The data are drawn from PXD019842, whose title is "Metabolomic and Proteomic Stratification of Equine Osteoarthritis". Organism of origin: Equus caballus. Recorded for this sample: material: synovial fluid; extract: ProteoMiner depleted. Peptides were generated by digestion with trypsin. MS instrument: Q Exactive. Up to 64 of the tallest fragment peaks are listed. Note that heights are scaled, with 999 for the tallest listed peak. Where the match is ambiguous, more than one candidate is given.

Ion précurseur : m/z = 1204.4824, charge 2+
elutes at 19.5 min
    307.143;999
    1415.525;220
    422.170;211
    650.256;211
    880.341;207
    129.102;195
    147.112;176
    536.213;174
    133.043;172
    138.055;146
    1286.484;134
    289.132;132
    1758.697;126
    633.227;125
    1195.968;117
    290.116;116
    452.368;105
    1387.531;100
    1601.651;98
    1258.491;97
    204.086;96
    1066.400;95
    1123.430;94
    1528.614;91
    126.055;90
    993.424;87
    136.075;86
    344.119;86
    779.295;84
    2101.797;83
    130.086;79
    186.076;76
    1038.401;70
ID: C[+57.0215]QRESSC[+57.0215]GTGYELTENNDC[+57.0215]K [very high]
Monoisotopic mass: 2406.9475 Da | Share of listed intensity explained: 88% | Precursor neutral mass: 2406.950 Da | Order not fixed by the main ion series: C1-T9
Peak assignments: y1-H2O = 129.10, y1-NH3 = 130.09, a1 = 133.04, Imm-Y = 136.08, y1 = 147.11, y2-H2O = 289.13, y2-NH3 = 290.12, y2 = 307.14, int NND = 344.12, y3 = 422.17, y4 = 536.21, y5-NH3 = 633.23, y5 = 650.26, y6 = 779.30, y7 = 880.34, y8 = 993.42, a9 = 1038.40, b9 = 1066.40, b10 = 1123.43, precursor-NH3^2+ = 1195.97, a11 = 1258.49, b11 = 1286.48, a12 = 1387.53, b12 = 1415.53, b13 = 1528.61, b15 = 1758.70, b18 = 2101.80